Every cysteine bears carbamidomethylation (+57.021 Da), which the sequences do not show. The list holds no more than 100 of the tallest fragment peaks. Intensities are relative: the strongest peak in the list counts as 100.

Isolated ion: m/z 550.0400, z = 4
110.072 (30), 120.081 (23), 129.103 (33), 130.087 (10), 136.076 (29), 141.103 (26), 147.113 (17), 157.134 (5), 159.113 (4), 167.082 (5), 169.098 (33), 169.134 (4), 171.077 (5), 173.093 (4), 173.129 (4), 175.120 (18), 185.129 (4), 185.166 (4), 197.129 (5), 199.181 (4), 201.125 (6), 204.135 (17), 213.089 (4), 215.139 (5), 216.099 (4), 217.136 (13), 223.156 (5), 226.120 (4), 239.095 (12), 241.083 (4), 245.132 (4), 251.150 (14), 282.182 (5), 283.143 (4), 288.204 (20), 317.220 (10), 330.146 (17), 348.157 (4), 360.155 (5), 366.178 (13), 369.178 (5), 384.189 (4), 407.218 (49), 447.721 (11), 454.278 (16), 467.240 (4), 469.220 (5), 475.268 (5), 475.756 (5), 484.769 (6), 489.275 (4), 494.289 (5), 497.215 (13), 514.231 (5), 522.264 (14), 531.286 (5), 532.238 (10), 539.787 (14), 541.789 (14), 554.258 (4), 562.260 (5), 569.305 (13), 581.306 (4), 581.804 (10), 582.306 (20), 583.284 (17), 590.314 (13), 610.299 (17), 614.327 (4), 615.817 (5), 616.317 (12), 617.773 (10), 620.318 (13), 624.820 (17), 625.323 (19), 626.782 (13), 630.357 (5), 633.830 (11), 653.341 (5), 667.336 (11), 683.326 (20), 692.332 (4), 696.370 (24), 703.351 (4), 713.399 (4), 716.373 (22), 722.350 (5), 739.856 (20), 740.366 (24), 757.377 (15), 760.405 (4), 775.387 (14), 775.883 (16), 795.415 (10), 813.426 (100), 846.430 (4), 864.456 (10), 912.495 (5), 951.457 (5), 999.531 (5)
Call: QEVSRIPASQ(+0.98)TSVPFDHLGK
Certainty: 0.70
Next best: QEVSRIPASQTSVPFDHLGK as its M+1 isotope [0.15]; Q(+0.98)EVSRIPASQTSVPFDHLGK [0.10]
Organism: Homo sapiens | Neutral mass: 2196.131 Da
Ion assignments for the leading candidate: imm(H) (110.07), imm(F) (120.08), y1-H2O (129.10), y1-NH3 (130.09), y1 (147.11), y3^2+ (159.11), y2 (204.14), b2-NH3 (241.08), internal-IPA (282.18), y3 (317.22), internal-PFD (360.16), internal-DHL (366.18), y7^2+ (407.22), y4 (454.28), b9-H2O^2+ (475.76), b9^2+ (484.77), internal-PFDH (497.22), y10-H2O^2+ (541.79), y5 (569.31), b5-H2O (582.31), b5-NH3 (583.28), internal-PFDHL (610.30), y17^3+ (614.33), b6-NH3 (696.37), b6 (713.40), y6 (716.37), y7-H2O (795.42), y7 (813.43), b8-NH3 (864.46), y8 (912.50), y9 (999.53)

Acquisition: The sample originates from Homo sapiens. Digestion enzyme: trypsin. Dissociation method: HCD.